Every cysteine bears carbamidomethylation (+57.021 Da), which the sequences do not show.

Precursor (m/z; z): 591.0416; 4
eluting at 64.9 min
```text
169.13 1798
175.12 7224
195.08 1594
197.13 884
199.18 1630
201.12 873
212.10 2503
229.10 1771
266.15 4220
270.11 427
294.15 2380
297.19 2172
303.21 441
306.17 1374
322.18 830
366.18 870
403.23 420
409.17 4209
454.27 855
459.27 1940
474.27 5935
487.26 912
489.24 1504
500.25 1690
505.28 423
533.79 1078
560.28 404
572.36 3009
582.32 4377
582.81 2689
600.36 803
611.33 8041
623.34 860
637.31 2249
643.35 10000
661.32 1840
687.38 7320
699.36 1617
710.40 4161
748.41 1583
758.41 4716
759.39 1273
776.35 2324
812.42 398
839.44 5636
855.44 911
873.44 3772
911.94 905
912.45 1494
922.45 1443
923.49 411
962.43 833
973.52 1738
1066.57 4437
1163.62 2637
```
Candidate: YKDLHSFCFPGGIEVHAVER
Conf.: 90%
Mods: only the fixed ones; Monoisotopic mass: 2360.1372 Da; Intensity explained: 37%; Bonds covered: 8 of 19; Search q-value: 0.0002; Measured neutral mass: 2360.137 Da; Stretches of unproven order: Y1-F9, G11-I13, V18-E19
Peak annotations:
y1: 175.12
int(PGG): 212.10
y5^2: 306.17
int(DLH): 366.18
y3: 403.23
y4: 474.27
y10^2: 533.79
y11^2: 582.32
y5: 611.33
y6: 710.40
y7: 839.44
y10: 1066.57
y11: 1163.62

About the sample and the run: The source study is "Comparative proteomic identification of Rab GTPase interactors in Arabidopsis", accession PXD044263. Organism: Arabidopsis thaliana. Recorded for this sample: strain: Col-0; material: roots; treatment: naphthyl acetic acid; dose: 5 µM; time: 3 days after treatment (17 days growth); medium: 0.3x Murashige and Skoog, 1% sucrose, liquid; extract: anti-GFP co-immunoprecipitation of crosslinked microsomes. The protease used was trypsin. For these measurements the instrument was Q Exactive.